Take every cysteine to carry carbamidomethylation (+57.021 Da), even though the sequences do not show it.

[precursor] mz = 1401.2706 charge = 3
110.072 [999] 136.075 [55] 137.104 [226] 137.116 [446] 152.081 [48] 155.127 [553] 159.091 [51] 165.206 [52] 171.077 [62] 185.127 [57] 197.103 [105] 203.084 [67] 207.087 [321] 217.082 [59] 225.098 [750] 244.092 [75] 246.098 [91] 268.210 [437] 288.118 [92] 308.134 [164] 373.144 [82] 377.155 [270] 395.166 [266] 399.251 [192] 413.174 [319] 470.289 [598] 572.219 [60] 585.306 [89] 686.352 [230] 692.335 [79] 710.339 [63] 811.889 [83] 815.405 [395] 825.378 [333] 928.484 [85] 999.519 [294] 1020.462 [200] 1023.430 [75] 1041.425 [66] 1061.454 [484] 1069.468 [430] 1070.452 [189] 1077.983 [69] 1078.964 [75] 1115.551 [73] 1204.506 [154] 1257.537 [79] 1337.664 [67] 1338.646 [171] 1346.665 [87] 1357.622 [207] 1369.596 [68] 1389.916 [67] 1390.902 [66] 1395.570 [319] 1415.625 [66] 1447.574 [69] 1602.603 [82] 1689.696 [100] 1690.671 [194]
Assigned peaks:
y1+ 155.127
y2+ 268.210
y3+ 399.251
y4+ 470.289
y5+ 585.306
y6+ 686.352
y7+ 815.405
y8+ 928.484
y9+ 999.519
y12+ 1357.622
y14++ 811.889
y18++ 1020.462
y19++ 1077.983
b2+ 225.098
b4+ 413.174
b7+ 710.339
b8+ 825.378
b10+ 1041.425
b11+ 1204.506
b13+ 1447.574
b15+ 1689.696
y1-H2O+ 137.116
y19-NH3++ 1069.468
y24-NH3++ 1369.596
b2-H2O+ 207.087
b3-H2O+ 308.134
b4-H2O+ 395.166
b7-H2O+ 692.335
b10-H2O+ 1023.430
a2+ 197.103
precursor-NH3+++ 1395.570
internal AI 185.127
internal AM 203.084
internal SE 217.082
internal NE 244.092
internal TDA 288.118
immonium H 110.072
immonium Y 136.075
Shortlist:
#1 HSTSPSLDSEYNEELNEDDSQSDEK(+8.01)DQDAIETDAMIK(+8.01) | 99%
PTMs: a heavy SILAC label on K25 and a heavy SILAC label on K37 | Formula: C157[13C]12H261N41[15N]4O77S | Precursor error: +0.1 ppm | Explained intensity: 77% | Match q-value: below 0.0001 | Protein's organism: Homo sapiens | Neutral mass: 4200.790 Da

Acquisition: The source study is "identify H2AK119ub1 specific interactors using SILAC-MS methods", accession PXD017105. Taxonomy: Homo sapiens. The protease used was trypsin. MS instrument: Q Exactive | fragmentation: HCD.